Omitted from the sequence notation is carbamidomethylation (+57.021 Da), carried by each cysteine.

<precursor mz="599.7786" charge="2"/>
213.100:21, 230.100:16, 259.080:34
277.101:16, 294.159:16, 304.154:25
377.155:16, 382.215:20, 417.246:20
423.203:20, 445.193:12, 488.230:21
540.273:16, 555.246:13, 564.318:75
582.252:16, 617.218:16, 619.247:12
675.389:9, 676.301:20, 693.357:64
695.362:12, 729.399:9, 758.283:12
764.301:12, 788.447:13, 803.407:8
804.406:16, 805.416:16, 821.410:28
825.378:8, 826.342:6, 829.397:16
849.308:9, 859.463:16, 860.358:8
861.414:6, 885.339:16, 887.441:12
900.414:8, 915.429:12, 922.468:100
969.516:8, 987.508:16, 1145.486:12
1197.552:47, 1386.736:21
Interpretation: EM(+15.99)TQEFLER
Certainty: very strong, 99%
Other candidates: none in contention
Modified residues: oxidation on M2; Monoisotopic mass: 1197.5336 Da; Intensity explained: 35%; Backbone bonds with an ion: 5 of 8
Fragment annotation: 417.246: y3, 564.318: y4, 617.218: b5-H2O, 693.357: y5, 764.301: b6-H2O, 803.407: y6-H2O, 821.410: y6, 922.468: y7

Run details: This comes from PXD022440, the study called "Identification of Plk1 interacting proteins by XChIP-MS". Sample species: Xenopus laevis. Formaldehyde cross-linked nuclei, sonication, immunoprecipitation with anti-Plk1 or pre-immune serum on protein A Sepharose, short SDS-PAGE, in-gel trypsin digestion; nanoRSLC C18 75 cm, 180 min gradient, TripleTOF 4600, DDA top 20 CID. Sample details: material: chromatin immunoprecipitate from sperm nuclei replicated in egg extract; extract: formaldehyde cross-linked chromatin immunoprecipitation, in-gel tryptic digest. The protease here was trypsin. The measurements were made on TripleTOF 4600.